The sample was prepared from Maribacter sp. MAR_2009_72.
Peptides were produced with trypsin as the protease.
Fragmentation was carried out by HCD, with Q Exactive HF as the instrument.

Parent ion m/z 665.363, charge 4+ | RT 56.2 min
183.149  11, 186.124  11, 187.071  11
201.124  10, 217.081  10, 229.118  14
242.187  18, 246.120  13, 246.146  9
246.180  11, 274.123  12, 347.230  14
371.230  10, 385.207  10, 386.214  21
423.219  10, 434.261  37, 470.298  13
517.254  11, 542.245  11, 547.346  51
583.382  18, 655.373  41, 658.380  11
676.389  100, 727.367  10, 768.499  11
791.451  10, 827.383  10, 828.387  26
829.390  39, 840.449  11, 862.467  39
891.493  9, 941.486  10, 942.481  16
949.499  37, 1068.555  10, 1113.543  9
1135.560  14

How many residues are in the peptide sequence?
Residue count: 24.

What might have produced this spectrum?
LKEVLGKPIESDITGESWELSTVK - 99%

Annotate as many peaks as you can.
y2 at 246.180, y3 at 347.230, y4 at 434.261, y5 at 547.346, y6 at 676.389, y7 at 862.467, y8 at 949.499, y10 at 1135.560, b2 at 242.187, b3 at 371.230, b4 at 470.298, b5 at 583.382, b7 at 768.499, b12++ at 655.373, y6-H2O at 658.380, int. GK at 186.124, int. GE at 187.071, int. LS at 201.124, int. ES at 217.081, int. EV at 229.118, int. PIESD at 542.245

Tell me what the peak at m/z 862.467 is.
The ion observed at m/z 862.467 is y7. It represents the last 7 residues (WELSTVK), charge 1+.

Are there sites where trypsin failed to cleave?
Yes, 1; the enzyme did not cut after K2.

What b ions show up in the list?
b2, b3, b4, b5, b7 and b12.